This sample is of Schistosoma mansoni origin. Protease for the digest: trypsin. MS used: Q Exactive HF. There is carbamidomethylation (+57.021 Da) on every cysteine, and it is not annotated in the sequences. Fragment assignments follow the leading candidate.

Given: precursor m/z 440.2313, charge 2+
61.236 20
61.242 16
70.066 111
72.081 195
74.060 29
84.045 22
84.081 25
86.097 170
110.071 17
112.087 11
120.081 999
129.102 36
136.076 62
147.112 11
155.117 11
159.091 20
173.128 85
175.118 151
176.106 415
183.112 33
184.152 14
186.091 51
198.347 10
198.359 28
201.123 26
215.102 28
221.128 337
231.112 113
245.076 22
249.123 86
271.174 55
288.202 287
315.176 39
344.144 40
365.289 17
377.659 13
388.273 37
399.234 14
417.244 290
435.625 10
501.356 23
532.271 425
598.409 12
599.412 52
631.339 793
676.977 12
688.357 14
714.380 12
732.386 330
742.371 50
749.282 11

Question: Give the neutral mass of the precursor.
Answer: (m/z − 1.00728) × 2 = 878.448 Da.

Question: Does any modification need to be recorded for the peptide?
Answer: None to report.

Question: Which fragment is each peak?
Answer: y1 +R 175.118, y2 +L 288.202, y3 +E 417.244, y4 +D 532.271, y5 +V 631.339, y6 +T 732.386, b2 +FT 249.123, y2-NH3 271.174, y3-H2O 399.234, y6-H2O 714.380, b2-H2O 231.112, a2 221.128, internal-TV-CO 173.128, internal-TV-H2O 183.112, internal-TV 201.123, internal-VD 215.102, internal-DE 245.076, internal-VDE 344.144, Imm-V 72.081, Imm-T 74.060, Imm-E-H2O 84.045, Imm-L/I 86.097, Imm-R-NH3 112.087, Imm-F 120.081

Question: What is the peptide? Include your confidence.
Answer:
#1 FTVDELR, 99%

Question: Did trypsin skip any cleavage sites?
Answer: Missed cleavages: none.

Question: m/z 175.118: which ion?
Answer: m/z 175.118 is due to y1, that is, the last residue (R), charge 1+.

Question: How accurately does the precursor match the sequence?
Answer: The calculated m/z comes out at 440.2322, for an error of -2.0 ppm.